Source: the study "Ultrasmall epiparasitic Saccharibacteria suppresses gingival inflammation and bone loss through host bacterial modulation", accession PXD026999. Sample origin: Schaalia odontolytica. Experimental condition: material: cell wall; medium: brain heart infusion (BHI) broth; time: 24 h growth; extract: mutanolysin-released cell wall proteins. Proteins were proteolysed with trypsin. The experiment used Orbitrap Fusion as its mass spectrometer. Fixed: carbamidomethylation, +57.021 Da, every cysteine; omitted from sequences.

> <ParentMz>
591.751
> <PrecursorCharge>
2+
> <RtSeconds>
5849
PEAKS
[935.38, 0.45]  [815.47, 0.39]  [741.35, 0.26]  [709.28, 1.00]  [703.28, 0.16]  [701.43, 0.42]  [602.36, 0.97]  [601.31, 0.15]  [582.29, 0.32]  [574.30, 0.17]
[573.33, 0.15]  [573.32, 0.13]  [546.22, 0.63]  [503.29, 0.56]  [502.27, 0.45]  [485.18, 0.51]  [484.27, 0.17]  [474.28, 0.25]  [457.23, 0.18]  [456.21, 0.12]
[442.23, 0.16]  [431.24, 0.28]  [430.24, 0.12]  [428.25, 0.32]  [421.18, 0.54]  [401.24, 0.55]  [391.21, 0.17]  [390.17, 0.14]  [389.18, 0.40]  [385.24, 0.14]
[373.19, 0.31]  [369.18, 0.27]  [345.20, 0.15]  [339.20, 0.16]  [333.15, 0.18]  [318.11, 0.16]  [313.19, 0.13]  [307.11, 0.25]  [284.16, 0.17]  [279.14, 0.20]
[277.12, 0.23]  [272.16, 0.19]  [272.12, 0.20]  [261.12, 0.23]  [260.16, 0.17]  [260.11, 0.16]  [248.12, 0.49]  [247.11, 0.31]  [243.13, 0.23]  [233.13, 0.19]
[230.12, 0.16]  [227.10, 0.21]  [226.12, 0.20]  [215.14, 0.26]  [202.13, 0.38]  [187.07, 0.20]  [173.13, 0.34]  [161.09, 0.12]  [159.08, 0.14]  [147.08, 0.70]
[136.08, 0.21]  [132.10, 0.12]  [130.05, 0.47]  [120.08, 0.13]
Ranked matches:
1) YPEGFDPETQ (near certain, 99%)
Modified residues: none | Molecular formula: C53H71N11O20 | Theoretical neutral mass: 1181.4877 Da | Share of listed intensity explained: 26% | Backbone bonds with an ion: 5 of 9 | Measured neutral mass: 1181.487 Da | Peptide ends: one end was not made by the enzyme
Assignments: 120.08 (imm. F); 130.05 (y1-NH3); 136.08 (imm. Y); 147.08 (y1); 233.13 (a2); 248.12 (y2); 261.12 (b2); 390.17 (b3); 456.21 (y4-H2O); 546.22 (internal PEGFD); 709.28 (b6); 935.38 (b8)